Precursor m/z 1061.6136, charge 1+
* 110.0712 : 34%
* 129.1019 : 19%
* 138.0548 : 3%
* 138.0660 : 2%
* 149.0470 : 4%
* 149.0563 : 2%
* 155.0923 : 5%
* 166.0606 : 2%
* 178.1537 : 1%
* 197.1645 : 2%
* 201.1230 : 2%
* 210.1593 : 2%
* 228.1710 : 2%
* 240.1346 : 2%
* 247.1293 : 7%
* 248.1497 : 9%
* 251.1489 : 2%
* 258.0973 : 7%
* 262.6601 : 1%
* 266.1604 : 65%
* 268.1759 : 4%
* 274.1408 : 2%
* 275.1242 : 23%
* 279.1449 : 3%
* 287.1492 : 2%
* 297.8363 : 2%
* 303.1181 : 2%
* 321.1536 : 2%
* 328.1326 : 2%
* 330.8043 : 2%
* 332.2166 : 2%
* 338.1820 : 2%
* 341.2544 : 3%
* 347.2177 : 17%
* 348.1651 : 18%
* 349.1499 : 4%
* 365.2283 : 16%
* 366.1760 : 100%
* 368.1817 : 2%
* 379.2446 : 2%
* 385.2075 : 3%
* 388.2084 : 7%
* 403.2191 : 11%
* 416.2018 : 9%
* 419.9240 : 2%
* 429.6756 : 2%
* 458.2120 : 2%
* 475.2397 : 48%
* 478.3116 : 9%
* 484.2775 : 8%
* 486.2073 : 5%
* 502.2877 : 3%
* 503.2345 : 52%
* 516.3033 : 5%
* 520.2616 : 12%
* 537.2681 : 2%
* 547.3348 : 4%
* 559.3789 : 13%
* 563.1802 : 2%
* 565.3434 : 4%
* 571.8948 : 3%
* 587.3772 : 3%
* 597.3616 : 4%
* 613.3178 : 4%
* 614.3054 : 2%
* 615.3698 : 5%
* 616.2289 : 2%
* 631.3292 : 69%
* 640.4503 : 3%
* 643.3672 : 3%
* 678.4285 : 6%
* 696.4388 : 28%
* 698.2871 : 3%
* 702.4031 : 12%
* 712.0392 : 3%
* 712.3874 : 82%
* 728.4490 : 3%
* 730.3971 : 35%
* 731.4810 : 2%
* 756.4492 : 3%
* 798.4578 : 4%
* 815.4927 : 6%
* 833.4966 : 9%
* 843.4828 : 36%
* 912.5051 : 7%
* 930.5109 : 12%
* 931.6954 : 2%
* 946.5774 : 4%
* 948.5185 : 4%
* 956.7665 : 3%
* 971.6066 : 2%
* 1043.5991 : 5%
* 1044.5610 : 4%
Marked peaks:
immonium H	110.0712
a(2)	201.1230
int. KV	228.1710
int. HH-CO	247.1293
int. IH	251.1489
int. HK	266.1604
int. HH	275.1242
y(3)	332.2166
a(3)	338.1820
int. KVL	341.2544
int. HKV	365.2283
b(3)	366.1760
int. IHH	388.2084
int. HHK	403.2191
a(4)	475.2397
int. HKVL	478.3116
int. HHKV	502.2877
b(4)	503.2345
int. IHHK	516.3033
y(5)	559.3789
b(5)-H2O	613.3178
b(5)-NH3	614.3054
b(5)	631.3292
y(6)-H2O	678.4285
y(6)	696.4388
a(6)	702.4031
b(6)-H2O	712.3874
b(6)	730.3971
y(7)-H2O	815.4927
y(7)	833.4966
b(7)	843.4828
b(8)-H2O	912.5051
b(8)	930.5109
y(8)	946.5774
p-H2O	1043.5991
Candidate: DIHHKVLSL (confident, 99%)
Theoretical neutral mass: 1060.6029 Da; Precursor mass error: +3.2 ppm; Intensity explained: 76%; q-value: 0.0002; Source protein: Ras GTPase-activating protein-binding protein 2 (G3BP2, Q9UN86); Observed mass: 1060.606 Da

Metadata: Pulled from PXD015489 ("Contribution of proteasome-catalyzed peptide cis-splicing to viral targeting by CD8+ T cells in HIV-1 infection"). Taxonomy: Homo sapiens. Conditions of this sample: strain: C8166; material: T cell line cells; treatment: uninfected; extract: HLA class I-bound peptides (W6/32 immunoprecipitation). No protease was added before measurement. Instrument | Orbitrap Fusion Lumos.